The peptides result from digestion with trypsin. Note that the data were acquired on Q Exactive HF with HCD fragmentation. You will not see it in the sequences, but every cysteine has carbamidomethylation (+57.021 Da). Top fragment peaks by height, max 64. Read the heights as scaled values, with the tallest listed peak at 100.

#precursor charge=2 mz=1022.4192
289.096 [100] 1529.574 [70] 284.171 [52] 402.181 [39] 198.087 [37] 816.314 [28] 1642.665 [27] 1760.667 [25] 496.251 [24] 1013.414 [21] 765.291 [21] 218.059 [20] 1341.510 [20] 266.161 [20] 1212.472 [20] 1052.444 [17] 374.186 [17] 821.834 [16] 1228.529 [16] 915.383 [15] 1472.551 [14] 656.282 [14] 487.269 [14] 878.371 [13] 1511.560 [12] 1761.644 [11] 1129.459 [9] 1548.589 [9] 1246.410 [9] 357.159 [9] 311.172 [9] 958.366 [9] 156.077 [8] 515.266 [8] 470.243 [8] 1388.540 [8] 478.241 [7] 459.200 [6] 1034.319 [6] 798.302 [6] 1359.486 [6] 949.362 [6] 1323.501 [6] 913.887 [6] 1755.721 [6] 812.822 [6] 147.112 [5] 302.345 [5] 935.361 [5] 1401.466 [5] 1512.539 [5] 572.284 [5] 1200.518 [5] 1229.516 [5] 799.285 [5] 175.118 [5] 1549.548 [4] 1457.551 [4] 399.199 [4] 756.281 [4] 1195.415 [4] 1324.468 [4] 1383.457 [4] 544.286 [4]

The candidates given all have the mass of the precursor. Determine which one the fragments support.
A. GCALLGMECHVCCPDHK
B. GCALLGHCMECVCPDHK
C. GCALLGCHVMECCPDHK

A; GCALLGMECHVCCPDHK. Matching the b and y ions to the spectrum gives 27 for A, 24 for B and 24 for C.

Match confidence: very strong, 99%
Peak identities:
y1	147.112
b2	218.059
y2-H2O	266.161
y2	284.171
b3	289.096
a4	374.186
y3	399.199
b4	402.181
y4-H2O	478.241
a5	487.269
y4	496.251
b5	515.266
b6	572.284
y5	656.282
y12-H2O++	756.281
y12++	765.291
y6-H2O	798.302
y6-NH3	799.285
y13-H2O++	812.822
y6	816.314
y13++	821.834
y14++	878.371
y15++	913.887
y7	915.383
b16++	949.362
p-H2O++	1013.414
y8	1052.444
b10	1129.459
y9	1212.472
b11	1228.529
y10-H2O	1323.501
y10	1341.510
y11	1472.551
y12-H2O	1511.560
y12-NH3	1512.539
y12	1529.574
b13	1548.589
y13	1642.665
b15	1760.667